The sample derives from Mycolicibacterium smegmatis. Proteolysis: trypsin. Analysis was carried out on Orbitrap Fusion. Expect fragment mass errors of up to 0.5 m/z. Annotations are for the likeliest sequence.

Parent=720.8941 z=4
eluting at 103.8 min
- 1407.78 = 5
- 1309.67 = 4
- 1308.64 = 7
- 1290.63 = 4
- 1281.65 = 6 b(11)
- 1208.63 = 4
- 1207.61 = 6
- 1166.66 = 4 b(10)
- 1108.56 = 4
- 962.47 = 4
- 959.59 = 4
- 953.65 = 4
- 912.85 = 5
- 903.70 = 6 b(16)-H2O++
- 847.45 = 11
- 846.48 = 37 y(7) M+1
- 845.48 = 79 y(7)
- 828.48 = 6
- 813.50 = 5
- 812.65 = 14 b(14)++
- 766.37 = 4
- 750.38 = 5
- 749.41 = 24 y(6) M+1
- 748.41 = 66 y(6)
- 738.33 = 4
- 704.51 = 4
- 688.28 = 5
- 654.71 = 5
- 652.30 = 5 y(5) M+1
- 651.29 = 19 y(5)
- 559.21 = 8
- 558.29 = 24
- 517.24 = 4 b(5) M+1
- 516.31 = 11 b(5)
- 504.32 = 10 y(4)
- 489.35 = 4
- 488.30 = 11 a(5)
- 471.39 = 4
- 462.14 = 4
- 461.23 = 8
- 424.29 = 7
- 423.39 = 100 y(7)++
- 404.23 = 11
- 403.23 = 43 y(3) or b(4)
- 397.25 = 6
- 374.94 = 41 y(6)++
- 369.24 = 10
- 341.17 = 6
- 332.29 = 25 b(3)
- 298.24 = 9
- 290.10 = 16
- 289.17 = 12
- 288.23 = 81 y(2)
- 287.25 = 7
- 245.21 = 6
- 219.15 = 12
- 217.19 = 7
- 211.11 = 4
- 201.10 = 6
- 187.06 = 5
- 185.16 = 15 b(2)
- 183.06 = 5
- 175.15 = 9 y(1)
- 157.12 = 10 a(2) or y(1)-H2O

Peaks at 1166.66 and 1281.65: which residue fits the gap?
Measured gap 114.99 versus residue mass 115.03: a match to aspartate (D).

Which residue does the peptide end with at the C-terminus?
The residue is arginine (R).

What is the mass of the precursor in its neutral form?
2879.547 Da. Working: subtract the proton mass 1.00728 from the m/z, then multiply by 4.

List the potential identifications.
IAFALPDKYFDKVDVTVIPPFTDLR, 99%

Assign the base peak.
m/z 423.39 = y(7)++; the last 7 residues (PPFTDLR), charge 2+.

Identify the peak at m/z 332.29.
Ion: b(3). m/z: 332.29. Corresponds to the first 3 residues (IAF), charge 1+.

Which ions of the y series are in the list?
y1, y2, y4, y5, y6 and y7.